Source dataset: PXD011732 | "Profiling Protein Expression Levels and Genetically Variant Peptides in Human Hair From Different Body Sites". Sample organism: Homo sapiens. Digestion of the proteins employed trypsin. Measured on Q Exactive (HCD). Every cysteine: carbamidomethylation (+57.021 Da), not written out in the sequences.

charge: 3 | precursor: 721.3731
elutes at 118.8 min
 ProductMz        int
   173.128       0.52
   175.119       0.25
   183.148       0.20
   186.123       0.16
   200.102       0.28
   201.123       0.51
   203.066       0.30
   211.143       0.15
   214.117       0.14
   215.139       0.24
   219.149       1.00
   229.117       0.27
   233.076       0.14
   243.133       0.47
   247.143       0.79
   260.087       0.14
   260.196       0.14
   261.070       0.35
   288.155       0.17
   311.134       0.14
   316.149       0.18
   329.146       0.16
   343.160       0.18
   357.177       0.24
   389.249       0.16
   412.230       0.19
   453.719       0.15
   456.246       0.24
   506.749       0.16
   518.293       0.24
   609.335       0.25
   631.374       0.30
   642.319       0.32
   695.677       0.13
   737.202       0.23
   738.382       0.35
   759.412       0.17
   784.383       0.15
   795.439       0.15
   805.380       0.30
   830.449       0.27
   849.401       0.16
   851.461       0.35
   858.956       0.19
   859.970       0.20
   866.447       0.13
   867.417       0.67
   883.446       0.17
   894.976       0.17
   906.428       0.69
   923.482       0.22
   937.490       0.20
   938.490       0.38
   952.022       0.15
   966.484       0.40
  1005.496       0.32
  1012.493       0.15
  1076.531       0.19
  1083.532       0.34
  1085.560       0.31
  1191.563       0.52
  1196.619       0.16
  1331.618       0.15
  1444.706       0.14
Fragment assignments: no ion series assigned
Proposed sequence: unidentified